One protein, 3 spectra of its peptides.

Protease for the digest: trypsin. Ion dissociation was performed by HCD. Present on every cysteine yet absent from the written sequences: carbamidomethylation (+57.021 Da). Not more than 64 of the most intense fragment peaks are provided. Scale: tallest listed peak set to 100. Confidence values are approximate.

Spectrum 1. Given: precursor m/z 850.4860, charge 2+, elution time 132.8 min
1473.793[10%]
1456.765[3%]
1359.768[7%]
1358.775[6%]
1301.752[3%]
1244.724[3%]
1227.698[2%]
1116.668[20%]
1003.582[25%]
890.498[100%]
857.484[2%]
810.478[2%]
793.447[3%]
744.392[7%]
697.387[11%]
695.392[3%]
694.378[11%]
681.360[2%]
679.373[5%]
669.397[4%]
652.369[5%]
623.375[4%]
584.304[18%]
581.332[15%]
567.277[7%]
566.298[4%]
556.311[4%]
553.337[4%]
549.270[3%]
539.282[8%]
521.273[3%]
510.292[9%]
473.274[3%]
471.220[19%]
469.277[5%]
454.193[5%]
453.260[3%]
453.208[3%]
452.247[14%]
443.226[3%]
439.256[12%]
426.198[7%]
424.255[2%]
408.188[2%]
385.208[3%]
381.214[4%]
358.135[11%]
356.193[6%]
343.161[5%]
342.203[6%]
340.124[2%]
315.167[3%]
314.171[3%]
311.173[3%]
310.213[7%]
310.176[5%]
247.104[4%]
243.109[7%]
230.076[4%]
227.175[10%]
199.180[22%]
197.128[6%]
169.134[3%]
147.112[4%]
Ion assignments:
y_1 147.112
y_2 310.176
y_3 381.214
y_4 452.247
y_6 694.378
y_7 793.447
y_8 890.498
y_9 1003.582
y_10 1116.668
y_11 1244.724
y_12 1301.752
y_13 1358.775
y_14 1473.793
b_2 227.175
b_3 342.203
b_6 584.304
b_7 697.387
b_8 810.478
y_11-NH3 1227.698
y_14-NH3 1456.765
b_6-H2O 566.298
b_6-NH3 567.277
b_7-H2O 679.373
a_2 199.180
a_6 556.311
a_7 669.397
int PV-CO 169.134
int PV 197.128
int DGG 230.076
int GGQ 243.109
int IPV 310.213
int LEA 314.171
int LDGG 343.161
int GGQL 356.193
int DGGQ 358.135
int LEAA 385.208
int PVLE 439.256
int PVLEA 510.292
int PVLEAA 581.332
y_13 isotope 1359.768
Matches: {"LLDGGQLIPVLEAAYK": 0.99}

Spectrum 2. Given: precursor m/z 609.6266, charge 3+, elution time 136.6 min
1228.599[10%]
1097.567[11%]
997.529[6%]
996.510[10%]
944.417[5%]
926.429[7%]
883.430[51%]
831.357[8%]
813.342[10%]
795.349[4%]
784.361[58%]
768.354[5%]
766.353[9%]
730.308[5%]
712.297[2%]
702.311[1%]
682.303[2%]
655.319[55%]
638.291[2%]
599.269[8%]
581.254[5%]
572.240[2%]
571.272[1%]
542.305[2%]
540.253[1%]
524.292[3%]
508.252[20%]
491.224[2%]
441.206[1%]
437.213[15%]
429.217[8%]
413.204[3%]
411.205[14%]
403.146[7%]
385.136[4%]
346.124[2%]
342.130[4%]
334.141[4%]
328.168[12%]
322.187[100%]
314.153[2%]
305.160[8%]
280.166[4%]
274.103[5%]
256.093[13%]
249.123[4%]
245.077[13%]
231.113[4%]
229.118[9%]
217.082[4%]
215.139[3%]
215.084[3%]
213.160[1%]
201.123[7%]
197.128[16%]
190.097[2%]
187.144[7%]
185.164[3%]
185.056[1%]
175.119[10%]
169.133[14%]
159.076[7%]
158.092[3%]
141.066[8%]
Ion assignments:
y_1 175.119
y_2 322.187
y_3 437.213
y_4 508.252
y_5 655.319
y_5^2 328.168
y_6 784.361
y_7 883.430
y_8 996.510
y_9 1097.567
y_10 1228.599
b_2 159.076
b_3 274.103
b_4 403.146
b_6 599.269
b_7 730.308
b_8 831.357
y_1-NH3 158.092
y_2-NH3 305.160
y_4-NH3 491.224
y_5-NH3 638.291
y_6-H2O 766.353
b_2-H2O 141.066
b_3-H2O 256.093
b_4-H2O 385.136
b_6-H2O 581.254
b_7-H2O 712.297
b_8-H2O 813.342
b_9-H2O 926.429
a_6 571.272
a_7 702.311
int PV-CO 169.133
int IV-CO 185.164
int TI-CO 187.144
int PV 197.128
int VE-CO 201.123
int IV 213.160
int TI 215.139
int TD 217.082
int VE 229.118
int DE 245.077
int FAD 334.141
int DEP 342.130
int TDE 346.124
int PVMT 429.217
Matches: {"GTDEPVMTIVEFADFR": 0.99}

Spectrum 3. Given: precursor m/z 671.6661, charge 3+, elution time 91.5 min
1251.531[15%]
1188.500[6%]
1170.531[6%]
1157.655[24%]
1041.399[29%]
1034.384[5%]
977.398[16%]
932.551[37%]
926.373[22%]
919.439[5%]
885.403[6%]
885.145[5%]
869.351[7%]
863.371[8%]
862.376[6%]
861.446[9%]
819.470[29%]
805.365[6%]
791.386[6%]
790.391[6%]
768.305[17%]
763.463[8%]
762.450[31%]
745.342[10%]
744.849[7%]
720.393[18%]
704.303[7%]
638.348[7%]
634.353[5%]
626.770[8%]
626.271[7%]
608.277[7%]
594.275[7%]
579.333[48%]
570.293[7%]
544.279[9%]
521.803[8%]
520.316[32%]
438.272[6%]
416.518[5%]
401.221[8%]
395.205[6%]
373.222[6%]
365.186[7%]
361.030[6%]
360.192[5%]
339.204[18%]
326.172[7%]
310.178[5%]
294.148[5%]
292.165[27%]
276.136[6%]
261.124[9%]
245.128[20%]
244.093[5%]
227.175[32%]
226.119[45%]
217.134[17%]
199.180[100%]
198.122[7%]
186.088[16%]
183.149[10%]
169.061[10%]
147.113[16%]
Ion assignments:
y_1 147.113
y_2 294.148
y_3 365.186
y_5 608.277
y_6 768.305
y_7 869.351
y_8 926.373
y_9 1041.399
y_11 1251.531
y_11^2 626.271
b_2 227.175
b_6 762.450
y_2-H2O 276.136
y_6-CH4SO 704.303
y_8-CH4SO 862.376
y_9-CH4SO 977.398
y_11-CH4SO^2 594.275
y_15-NH3^2 885.403
b_6-NH3^2 373.222
a_2 199.180
int PLD 326.172
int PFPLD 570.293
y_11^2 isotope 626.770
Matches: {"LIYKPFPLDGTCNEAM[+15.9949]K": 0.99}

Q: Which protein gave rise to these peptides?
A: Fused vitamin K epoxide reductase/thioredoxin (B9G79_08610, A0A1Z3N884, Bdellovibrio bacteriovorus).

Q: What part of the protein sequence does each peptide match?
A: GTDEPVMTIVEFADFR (229-244), LIYKPFPLDGTCNEAMK (267-283), LLDGGQLIPVLEAAYK (383-398).

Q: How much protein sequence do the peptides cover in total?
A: Of the 402 residues in the protein, the peptides cover 49, or 12%.